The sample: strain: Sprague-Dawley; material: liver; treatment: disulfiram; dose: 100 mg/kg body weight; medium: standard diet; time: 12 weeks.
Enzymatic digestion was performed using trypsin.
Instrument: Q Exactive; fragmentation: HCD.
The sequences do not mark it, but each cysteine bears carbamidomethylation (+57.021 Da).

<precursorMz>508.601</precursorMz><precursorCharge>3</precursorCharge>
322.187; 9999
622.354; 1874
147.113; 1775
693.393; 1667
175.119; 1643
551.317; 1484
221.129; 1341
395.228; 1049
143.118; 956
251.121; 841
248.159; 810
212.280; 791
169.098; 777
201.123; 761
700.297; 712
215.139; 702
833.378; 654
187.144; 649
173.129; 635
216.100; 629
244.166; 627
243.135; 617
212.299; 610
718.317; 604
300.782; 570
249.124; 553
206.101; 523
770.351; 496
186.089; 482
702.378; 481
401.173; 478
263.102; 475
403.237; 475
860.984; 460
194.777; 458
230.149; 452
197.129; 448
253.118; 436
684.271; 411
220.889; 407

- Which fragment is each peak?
  147.11 [y1+] | 186.09 [b2+] | 230.15 [y2-H2O+] | 248.16 [y2+] | 395.23 [y3+] | 401.17 [b4+] | 551.32 [y5+] | 622.35 [y6+] | 693.39 [y7+] | 700.30 [b7-H2O+] | 718.32 [b7+]

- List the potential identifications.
  ANNTPYGLAAGVFTK
Confidence in the match: 99%

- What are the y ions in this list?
  y1, y2, y3, y5, y6 and y7.

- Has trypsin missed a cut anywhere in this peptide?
  None were missed.

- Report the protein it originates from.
  Aldehyde dehydrogenase, cytosolic 1 (Aldh1a7, P13601), residues 421 to 435; the same sequence is also encoded elsewhere (other genes: 1).